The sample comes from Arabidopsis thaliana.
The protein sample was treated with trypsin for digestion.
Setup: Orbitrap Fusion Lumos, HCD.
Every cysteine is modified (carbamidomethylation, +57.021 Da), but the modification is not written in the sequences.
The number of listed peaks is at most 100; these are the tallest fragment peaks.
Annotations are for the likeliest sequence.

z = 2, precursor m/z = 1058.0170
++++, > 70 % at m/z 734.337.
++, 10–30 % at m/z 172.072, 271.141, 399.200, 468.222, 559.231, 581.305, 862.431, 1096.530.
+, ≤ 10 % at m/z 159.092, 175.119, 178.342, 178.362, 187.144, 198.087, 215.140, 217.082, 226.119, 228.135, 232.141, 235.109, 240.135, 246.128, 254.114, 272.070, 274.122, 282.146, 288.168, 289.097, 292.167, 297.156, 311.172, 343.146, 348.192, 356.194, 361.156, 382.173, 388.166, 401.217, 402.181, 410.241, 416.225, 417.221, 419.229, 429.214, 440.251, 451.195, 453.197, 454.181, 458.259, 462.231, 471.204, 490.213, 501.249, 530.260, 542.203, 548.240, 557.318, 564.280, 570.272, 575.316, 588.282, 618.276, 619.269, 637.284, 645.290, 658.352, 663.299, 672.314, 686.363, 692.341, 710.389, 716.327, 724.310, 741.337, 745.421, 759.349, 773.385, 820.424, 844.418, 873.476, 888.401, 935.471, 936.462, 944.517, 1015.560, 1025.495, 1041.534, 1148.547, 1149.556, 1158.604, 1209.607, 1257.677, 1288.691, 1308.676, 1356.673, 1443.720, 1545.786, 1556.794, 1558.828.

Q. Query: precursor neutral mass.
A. 2114.019 Da, from (m/z − 1.00728) × 2.

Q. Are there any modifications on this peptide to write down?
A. Yes, specifically carbamylation on the N-terminus.

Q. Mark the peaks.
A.
- y7, 734.337
- b1, 172.072
- b4, 559.231
- y8, 862.431
- b2, 271.141
- y10, 1096.530
- b3, 399.200
- PPSFTD internal, 645.290
- y9, 1025.495
- b3-NH3, 382.173
- y6, 637.284
- VQC internal, 388.166
- y13, 1443.720
- y11, 1209.607
- b6-H2O, 741.337
- y7-H2O, 716.327
- QC internal, 289.097
- b5, 672.314
- VQ internal, 228.135
- ISF internal, 348.192
- PPSF internal, 429.214
- SFIA internal, 419.229
- b4-NH3, 542.203
- YK internal, 292.167
- b7-H2O, 888.401
- b6, 759.349
- b2-NH3, 254.114
- CIS-H2O internal, 343.146
- QCI internal, 402.181
- KPPS internal, 410.241
- TD internal, 217.082
- y12, 1356.673
- PPSFT internal, 530.260
- CIS internal, 361.156
- y8-H2O, 844.418
- y4, 453.197
- CI-CO internal, 246.128
- SF internal, 235.109
- PPS internal, 282.146
- VQCI internal, 501.249
- CI internal, 274.122
- y14, 1556.794
- y6-H2O, 619.269

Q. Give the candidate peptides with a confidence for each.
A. [+43.0058]-QVQCISFIAYKPPSFTDA
Confidence: 90%
Next best: none found